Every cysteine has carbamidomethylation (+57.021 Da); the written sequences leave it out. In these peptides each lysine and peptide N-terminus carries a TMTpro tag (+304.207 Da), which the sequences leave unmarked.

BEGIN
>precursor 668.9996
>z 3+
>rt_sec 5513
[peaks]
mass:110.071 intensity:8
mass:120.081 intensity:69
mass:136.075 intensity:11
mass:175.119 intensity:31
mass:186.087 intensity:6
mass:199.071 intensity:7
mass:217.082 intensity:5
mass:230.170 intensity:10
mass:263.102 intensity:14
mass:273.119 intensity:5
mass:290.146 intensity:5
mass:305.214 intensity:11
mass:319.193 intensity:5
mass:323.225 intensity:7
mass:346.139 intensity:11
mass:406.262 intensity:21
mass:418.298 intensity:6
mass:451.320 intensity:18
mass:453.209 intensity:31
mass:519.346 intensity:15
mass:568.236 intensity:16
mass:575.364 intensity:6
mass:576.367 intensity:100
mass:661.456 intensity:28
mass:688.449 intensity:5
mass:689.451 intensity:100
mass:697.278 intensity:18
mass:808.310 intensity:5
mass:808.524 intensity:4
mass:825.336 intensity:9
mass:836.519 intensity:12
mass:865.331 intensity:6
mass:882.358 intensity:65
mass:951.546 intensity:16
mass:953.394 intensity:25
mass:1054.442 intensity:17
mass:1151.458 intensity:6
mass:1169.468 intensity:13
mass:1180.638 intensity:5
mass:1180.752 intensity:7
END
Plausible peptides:
- TLGLFDTAGQEDYDR (99%)
Mass error: +0.4 ppm | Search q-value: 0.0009 | Protein's organism: Mus musculus | Measured neutral mass: 2003.977 Da | Order not shown by the fragments: none
Fragment annotation: b4+ = 689.451, b3+ = 576.367, immonium F = 120.081, y7+ = 882.358, y1+ = 175.119, y3+ = 453.209, a4+ = 661.456, y8+ = 953.394, b1+ = 406.262, y5+ = 697.278, y9+ = 1054.442, y4+ = 568.236, b6+ = 951.546, b2+ = 519.346, internal FD = 263.102, y10+ = 1169.468, b5+ = 836.519, cleaved tag = 305.214, immonium Y = 136.075, y6+ = 825.336, internal DT-H2O = 199.071, y7-NH3+ = 865.331, internal GQ = 186.087, y10-H2O+ = 1151.458, y2+ = 290.146, y2-NH3+ = 273.119, internal DT = 217.082, y6-NH3+ = 808.310, a5+ = 808.524

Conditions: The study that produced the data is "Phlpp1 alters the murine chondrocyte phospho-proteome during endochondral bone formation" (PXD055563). Sample source (organism): Mus musculus. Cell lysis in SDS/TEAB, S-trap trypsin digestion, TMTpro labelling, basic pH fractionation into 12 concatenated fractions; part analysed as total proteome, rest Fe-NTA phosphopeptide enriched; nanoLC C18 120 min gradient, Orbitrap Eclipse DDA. Sample details: material: chondrocytes; extract: total protein (unenriched); fraction: 02. Protein digestion was performed with trypsin.